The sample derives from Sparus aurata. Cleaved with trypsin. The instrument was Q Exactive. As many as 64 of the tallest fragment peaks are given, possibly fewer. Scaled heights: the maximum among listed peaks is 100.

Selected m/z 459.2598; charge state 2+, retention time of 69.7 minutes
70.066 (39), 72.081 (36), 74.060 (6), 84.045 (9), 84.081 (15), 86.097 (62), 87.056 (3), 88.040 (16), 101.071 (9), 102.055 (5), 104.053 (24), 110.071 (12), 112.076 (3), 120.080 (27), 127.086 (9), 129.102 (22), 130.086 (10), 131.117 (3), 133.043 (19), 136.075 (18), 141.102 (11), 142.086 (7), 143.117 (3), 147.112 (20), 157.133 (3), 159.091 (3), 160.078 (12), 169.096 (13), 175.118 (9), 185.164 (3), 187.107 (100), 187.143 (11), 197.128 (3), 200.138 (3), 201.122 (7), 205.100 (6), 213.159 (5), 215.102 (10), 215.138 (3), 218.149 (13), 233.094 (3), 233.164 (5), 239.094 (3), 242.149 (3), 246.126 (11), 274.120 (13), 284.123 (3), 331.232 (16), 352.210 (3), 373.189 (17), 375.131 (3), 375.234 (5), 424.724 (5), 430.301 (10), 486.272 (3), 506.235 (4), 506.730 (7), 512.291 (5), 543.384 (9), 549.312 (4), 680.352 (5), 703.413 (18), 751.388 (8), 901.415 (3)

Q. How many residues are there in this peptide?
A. It has 8 residues.

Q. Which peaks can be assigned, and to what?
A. y1+ at 147.112; y2+ at 218.149; y3+ at 331.232; y4+ at 430.301; y5+ at 543.384; y6+ at 703.413; y6++ at 352.210; b2+ at 215.102; b3+ at 375.131; y1-H2O+ at 129.102; y1-NH3+ at 130.086; y2-H2O+ at 200.138; y2-NH3+ at 201.122; a1+ at 88.040; a2+ at 187.107; internal-LV-CO at 185.164; internal-LV at 213.159; internal-C(cam)L-CO at 246.126; internal-C(cam)L at 274.120; internal-VC(cam)L at 373.189; internal-C(cam)LVL at 486.272; imm V at 72.081; imm K-NH3 at 84.081; imm L/I at 86.097; imm C(cam) at 133.043

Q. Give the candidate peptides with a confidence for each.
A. DVC(cam)LVLAK, 99%

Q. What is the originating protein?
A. Charged multivesicular body protein 3 (CHMP3, A0A671WB25), residues 58 to 65.

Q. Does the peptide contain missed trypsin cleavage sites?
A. Missed cleavages: none.